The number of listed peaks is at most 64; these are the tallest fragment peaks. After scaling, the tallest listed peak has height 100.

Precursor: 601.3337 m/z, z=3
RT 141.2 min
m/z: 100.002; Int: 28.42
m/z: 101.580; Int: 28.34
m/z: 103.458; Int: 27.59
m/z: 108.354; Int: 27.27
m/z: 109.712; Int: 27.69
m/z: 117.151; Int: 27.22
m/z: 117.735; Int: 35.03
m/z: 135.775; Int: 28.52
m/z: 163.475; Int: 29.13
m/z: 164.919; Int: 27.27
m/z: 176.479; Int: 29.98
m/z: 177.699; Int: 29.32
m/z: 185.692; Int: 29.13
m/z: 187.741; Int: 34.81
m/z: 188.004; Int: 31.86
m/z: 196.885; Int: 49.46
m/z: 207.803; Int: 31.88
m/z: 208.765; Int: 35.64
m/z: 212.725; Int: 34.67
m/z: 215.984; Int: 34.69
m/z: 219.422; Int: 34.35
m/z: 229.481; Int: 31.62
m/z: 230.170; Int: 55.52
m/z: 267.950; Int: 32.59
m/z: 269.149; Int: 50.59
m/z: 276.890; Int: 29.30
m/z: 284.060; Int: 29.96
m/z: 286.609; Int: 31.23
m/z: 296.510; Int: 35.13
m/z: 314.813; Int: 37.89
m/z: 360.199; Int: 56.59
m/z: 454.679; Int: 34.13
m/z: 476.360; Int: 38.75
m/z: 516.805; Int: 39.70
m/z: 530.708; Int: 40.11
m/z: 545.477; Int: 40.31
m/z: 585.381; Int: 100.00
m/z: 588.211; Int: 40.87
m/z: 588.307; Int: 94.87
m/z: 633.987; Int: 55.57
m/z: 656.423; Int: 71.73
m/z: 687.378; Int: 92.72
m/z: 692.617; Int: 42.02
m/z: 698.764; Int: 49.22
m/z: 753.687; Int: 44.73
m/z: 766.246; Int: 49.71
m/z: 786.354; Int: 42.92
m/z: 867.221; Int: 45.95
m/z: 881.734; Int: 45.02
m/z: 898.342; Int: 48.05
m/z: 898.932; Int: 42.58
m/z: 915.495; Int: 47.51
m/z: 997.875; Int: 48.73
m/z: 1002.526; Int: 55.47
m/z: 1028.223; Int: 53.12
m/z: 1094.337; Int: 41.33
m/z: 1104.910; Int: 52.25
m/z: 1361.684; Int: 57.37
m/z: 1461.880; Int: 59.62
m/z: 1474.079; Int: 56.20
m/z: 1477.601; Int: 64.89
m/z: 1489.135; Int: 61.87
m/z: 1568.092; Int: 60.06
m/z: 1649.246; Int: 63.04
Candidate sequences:
1. (tmt)-LIEASDGSIVIDGQR (99%)
Mods: a TMT 6/10/11-plex tag on the N-terminus
Elemental formula: C74[13C]4H133N20[15N]O27
Calculated monoisotopic mass: 1800.9784 Da
Error: +0.5 ppm
Taxon: Mytilus galloprovincialis
Measured neutral mass: 1800.979 Da
Peak identities:
b(3): 585.381
y(5): 588.307
y(6): 687.378
b(4): 656.423
y(3): 360.199
intact tag: 230.170
b(8): 1002.526
b(7): 915.495

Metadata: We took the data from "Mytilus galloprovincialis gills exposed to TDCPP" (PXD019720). The sample originates from Mytilus galloprovincialis. For digestion, trypsin was used. For these measurements the instrument was LTQ Orbitrap Elite.